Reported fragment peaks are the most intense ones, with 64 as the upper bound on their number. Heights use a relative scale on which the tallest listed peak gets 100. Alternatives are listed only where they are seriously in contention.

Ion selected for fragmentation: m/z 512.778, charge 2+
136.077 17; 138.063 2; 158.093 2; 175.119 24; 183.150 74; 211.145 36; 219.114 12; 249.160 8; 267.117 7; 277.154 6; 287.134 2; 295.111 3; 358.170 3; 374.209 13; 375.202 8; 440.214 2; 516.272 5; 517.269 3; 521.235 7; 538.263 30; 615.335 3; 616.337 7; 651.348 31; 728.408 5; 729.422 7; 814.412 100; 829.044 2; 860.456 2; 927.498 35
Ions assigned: 175.119 (y1 +R), 375.202 (y3 +AE), 538.263 (y4 +Y), 651.348 (y5 +I), 814.412 (y6 +Y), 927.498 (y7 +L), 211.145 (b2 +PL), 374.209 (b3 +Y), 158.093 (y1-17), 287.134 (y2-17), 358.170 (y3-17), 521.235 (y4-17), 183.150 (a2), 249.160 (internal LY-28), 277.154 (internal LY), 136.077 (Imm-Y)
Peptide: PLYIYAER
Est. probability: 0.99
Next best: nothing close
Mods: none | Monoisotopic mass: 1023.5389 Da | Explained intensity: 87% | Cleavages seen: 6 of 7 | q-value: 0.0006 | Protein: ATP-dependent Clp protease ATP-binding subunit ClpX (clpX, Q9L7X5) | Species: Brucella abortus | Neutral mass: 1023.541 Da | Order taken from the database: A6-E7

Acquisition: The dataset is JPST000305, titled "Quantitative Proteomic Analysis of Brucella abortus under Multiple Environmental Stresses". The biological source of the sample is Brucella abortus. For digestion, trypsin was used. Mass spectrometer used: Q Exactive.